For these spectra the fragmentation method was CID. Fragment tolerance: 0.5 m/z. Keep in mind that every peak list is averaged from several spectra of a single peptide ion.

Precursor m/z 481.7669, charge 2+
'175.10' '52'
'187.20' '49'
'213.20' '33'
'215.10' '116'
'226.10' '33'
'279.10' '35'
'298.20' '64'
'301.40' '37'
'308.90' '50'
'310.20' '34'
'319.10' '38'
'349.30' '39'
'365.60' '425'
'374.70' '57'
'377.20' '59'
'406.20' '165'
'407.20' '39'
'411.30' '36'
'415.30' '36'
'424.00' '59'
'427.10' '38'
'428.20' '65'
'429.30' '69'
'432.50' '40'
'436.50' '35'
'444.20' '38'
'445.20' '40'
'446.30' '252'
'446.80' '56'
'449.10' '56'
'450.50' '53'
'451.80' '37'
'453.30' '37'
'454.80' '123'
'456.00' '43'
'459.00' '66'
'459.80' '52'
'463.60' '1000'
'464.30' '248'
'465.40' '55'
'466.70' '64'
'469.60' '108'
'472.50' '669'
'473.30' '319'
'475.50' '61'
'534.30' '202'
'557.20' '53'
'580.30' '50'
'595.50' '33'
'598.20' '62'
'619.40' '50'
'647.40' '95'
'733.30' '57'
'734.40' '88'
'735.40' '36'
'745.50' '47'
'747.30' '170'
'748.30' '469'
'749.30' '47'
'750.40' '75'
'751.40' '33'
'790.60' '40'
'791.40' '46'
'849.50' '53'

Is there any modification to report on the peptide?
No modification to report.

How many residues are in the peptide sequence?
Residue count: 9.

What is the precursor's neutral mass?
961.519 Da, obtained as 2 × (m/z − 1.00728).

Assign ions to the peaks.
- y_1 +R, 175.10
- y_3 +SG, 319.10
- y_4 +S, 406.20
- y_5 +Q, 534.30
- y_6 +L, 647.40
- y_7 +T, 748.30
- y_8 +T, 849.50
- b_2 +IT, 215.10
- b_4 +TL, 429.30
- b_3-H2O, 298.20
- b_4-H2O, 411.30
- a_2, 187.20
- precursor-H2O²⁺, 472.50
- y_4 M+1, 407.20
- y_7 M+1, 749.30

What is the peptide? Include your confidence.
ITTLQSSGR
Confidence: 0.99